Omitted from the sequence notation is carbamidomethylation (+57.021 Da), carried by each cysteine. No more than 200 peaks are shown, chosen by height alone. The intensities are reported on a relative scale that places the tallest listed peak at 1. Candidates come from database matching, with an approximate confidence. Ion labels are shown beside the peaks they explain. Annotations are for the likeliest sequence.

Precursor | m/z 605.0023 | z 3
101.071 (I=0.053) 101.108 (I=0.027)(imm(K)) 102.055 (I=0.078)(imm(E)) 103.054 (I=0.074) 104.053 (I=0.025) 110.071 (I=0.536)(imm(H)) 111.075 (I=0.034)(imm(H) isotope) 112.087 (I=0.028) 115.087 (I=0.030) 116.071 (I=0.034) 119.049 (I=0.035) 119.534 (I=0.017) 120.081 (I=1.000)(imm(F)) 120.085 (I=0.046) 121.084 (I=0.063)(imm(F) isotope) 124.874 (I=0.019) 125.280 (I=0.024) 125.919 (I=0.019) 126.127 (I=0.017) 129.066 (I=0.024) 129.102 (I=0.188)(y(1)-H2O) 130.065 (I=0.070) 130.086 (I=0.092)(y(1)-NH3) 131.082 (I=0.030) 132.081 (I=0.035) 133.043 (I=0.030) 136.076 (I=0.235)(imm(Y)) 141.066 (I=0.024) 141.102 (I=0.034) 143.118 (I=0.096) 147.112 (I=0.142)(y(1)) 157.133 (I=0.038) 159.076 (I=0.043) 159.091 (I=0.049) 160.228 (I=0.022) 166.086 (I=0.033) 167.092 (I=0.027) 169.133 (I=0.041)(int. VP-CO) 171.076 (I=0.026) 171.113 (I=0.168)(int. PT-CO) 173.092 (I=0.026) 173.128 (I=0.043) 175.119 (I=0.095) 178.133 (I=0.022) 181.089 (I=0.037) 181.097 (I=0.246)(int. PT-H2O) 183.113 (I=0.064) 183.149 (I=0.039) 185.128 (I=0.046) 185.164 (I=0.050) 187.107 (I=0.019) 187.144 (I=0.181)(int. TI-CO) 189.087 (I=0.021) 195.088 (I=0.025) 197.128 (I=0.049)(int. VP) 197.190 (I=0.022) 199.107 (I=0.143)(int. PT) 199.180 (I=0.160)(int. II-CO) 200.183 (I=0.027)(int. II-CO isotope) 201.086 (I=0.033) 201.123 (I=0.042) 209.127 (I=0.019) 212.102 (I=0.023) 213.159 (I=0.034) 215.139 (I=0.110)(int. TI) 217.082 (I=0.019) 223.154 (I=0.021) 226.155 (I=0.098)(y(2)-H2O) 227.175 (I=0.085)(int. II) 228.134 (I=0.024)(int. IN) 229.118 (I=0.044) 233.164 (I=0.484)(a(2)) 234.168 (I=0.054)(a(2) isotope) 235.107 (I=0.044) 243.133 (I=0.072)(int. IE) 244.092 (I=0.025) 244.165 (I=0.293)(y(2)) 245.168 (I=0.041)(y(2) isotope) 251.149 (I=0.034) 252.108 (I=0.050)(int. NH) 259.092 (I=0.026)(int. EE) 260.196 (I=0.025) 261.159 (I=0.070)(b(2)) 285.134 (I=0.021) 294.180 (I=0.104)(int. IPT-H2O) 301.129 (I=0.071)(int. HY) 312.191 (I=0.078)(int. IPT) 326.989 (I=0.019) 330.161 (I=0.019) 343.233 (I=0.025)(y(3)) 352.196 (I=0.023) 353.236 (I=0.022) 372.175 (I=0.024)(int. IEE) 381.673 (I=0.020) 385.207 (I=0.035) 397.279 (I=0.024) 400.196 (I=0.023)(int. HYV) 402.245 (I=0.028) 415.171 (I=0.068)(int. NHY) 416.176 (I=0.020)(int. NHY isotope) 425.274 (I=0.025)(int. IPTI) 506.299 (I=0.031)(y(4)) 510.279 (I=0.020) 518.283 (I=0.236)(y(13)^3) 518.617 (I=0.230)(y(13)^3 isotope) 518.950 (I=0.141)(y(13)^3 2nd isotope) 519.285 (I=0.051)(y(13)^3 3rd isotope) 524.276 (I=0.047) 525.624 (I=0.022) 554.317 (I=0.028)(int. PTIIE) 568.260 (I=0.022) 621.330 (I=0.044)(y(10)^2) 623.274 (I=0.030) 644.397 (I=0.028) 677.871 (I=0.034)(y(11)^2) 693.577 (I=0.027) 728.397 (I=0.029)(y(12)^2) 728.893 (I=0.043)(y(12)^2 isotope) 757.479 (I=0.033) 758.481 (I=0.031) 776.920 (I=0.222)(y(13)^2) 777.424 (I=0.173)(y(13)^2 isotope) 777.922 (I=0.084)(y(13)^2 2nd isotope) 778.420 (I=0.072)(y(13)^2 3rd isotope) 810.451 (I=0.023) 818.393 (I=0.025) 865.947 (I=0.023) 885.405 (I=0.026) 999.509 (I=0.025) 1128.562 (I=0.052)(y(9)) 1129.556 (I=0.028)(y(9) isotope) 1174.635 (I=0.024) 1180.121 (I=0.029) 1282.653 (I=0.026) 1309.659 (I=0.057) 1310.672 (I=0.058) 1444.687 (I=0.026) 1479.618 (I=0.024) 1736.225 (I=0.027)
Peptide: FIPTIIEEINHYVPK
Certainty: near certain, 99%
Also possible: n/a
Precursor mass error: +1.6 ppm
Intensity explained: 71%
Precursor neutral mass: 1811.985 Da
Stretches of unproven order: F1-I2, E7-H11

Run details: Sampled organism(s): Brugia malayi. Conditions of this sample: material: microfilariae; time: microfilariae; treatment: PNGase F deglycosylation in 18O water; extract: total tryptic peptides (no enrichment). Proteolytic enzyme: trypsin. The peptide ions were fragmented by HCD; the mass spectrometer was Q Exactive.